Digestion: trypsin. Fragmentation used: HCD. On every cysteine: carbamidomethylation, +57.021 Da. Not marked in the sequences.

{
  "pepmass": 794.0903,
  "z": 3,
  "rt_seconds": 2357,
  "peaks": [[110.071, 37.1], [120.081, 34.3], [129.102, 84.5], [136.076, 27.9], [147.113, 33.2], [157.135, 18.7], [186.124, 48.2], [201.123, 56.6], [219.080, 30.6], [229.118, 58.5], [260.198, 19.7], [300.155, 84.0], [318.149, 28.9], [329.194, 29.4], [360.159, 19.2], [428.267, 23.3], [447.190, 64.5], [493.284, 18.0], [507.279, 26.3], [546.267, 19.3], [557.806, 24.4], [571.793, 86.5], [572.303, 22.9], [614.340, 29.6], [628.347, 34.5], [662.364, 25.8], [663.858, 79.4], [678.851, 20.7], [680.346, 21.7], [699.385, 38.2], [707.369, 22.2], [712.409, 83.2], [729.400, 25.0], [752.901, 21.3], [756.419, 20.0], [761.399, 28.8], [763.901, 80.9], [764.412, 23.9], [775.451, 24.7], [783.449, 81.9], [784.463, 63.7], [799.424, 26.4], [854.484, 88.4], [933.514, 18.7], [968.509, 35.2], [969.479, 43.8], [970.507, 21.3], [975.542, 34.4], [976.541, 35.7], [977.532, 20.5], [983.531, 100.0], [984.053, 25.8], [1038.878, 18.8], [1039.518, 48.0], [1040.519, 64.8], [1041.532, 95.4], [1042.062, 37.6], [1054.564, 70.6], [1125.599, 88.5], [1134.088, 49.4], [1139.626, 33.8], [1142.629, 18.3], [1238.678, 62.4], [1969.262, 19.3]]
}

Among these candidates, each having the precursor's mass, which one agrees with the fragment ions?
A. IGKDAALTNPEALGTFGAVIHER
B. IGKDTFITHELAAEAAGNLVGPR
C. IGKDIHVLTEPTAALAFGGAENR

IGKDTFITHELAAEAAGNLVGPR, labeled B. Totals of matched b and y ions: 2 for A, 20 for B and 3 for C.

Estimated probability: 99%
Peak annotations:
- 983.531: y10
- 1041.532: y20 2+
- 1125.599: y12
- 854.484: y9
- 571.793: b10 2+
- 712.409: y7
- 783.449: y8
- 763.901: b14 2+
- 663.858: b12 2+
- 1054.564: y11
- 1238.678: y13
- 1134.088: y22 2+
- 186.124: internal GK
- 699.385: b13 2+
- 110.071: immonium H
- 968.509: b19-NH3 2+
- 628.347: b11 2+
- 120.081: immonium F
- 329.194: y3
- 799.424: b15 2+
- 507.279: b9 2+
- 428.267: y4
- 752.901: y15 2+
- 933.514: y18 2+